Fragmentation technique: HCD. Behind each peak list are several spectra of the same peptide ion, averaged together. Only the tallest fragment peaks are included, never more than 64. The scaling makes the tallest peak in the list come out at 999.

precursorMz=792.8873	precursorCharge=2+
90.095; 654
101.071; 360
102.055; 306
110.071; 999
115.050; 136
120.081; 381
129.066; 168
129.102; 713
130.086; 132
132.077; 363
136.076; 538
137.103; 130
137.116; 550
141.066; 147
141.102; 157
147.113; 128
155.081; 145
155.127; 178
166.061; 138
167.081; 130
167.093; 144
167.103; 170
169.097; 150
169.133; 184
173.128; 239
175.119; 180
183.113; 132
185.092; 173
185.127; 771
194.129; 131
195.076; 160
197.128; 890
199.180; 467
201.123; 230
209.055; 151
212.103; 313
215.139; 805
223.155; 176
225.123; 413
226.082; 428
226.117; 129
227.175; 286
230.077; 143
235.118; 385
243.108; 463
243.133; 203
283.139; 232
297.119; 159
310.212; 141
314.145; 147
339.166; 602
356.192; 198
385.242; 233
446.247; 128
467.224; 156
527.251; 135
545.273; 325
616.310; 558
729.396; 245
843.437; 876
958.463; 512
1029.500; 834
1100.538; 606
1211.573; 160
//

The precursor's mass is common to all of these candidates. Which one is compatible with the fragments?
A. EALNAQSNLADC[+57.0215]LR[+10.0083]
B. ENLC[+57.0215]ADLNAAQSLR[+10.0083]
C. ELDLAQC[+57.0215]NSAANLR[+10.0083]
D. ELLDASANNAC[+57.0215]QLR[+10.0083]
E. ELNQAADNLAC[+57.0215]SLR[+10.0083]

ELNQAADNLAC[+57.0215]SLR[+10.0083], choice E. Matches (b and y ions) = 2 for A, 2 for B, 2 for C, 2 for D and 10 for E.

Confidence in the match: firm, 99%
Annotation: 843.437 y7; 1029.500 y9; 215.139 a2; 185.127 y1; 1100.538 y10; 339.166 b3-18; 616.310 y5; 958.463 y8; 225.123 b2-18; 101.071 Imm-Q; 545.273 y4; 102.055 a1; 729.396 y6; 385.242 y3; 243.133 b2; 356.192 internal LNQ; 1211.573 y11-17; 467.224 b4-18; 314.145 internal NQA